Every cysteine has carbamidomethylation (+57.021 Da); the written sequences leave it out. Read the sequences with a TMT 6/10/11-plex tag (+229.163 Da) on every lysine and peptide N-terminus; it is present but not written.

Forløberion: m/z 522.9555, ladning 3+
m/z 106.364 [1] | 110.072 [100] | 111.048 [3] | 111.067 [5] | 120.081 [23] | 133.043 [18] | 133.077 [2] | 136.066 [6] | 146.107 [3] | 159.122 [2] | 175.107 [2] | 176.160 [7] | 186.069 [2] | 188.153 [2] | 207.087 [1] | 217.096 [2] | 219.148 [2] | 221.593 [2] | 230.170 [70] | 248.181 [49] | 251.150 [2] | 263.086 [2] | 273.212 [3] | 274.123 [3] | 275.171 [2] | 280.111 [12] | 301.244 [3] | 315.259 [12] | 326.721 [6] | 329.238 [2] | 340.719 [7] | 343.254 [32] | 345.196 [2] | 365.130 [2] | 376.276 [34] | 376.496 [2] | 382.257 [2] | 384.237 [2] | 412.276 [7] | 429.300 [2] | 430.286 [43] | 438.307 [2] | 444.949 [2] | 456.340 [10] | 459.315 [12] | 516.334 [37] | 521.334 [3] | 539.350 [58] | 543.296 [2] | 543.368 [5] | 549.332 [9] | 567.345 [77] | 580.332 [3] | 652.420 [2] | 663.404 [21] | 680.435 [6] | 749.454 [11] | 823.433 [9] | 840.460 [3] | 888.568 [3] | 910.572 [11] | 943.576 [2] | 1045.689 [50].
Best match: ISHICFGM(+15.99)K
ID confidence: very strong, 99%
Mods: oxidation on M8
Precursor error: -1.1 ppm
Matched intensity: 72%
Backbone bonds with an ion: 7 of 8
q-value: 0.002
Protein: DNA-directed RNA polymerase III subunit RPC1 (POLR3A, O14802)
Species: Homo sapiens
Residues the ladder does not order: G7-M8
What each peak is:
* 110.072 = immonium H
* 567.345 = b3
* 230.170 = whole tag
* 539.350 = a3
* 430.286 = b2
* 516.334 = y3-CH4SO
* 376.276 = y1
* 343.254 = b1
* 120.081 = immonium F
* 663.404 = y4-CH4SO
* 133.043 = immonium C(cam)
* 459.315 = y2-CH4SO
* 315.259 = a1
* 823.433 = y5-CH4SO
* 549.332 = b3-H2O
* 340.719 = b4^2+
* 412.276 = b2-H2O
* 680.435 = b4
* 274.123 = int. IC
* 580.332 = y3
* 840.460 = b5
* 275.171 = b3-H2O^2+
* 251.150 = int. HI
* 365.130 = int. CFG

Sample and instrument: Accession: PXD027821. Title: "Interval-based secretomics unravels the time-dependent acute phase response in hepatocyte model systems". This sample is of Homo sapiens origin. The study measures time-resolved protein secretion of the hepatocyte cell lines HepG2 and HepaRG after acute-phase stimulation with IL1b or IL6, using short serum-free collection windows over several days. It also tests ADAM and matrix metalloprotease inhibitors, such as TAPI-0, for their effect on cell surface shedding. Samples were multiplexed with TMT labels. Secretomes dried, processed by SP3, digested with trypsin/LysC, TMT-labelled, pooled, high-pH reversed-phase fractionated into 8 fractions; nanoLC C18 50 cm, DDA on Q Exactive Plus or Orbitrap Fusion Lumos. Conditions of this sample: material: secretome (cell culture supernatant). Enzyme used for proteolysis: trypsin.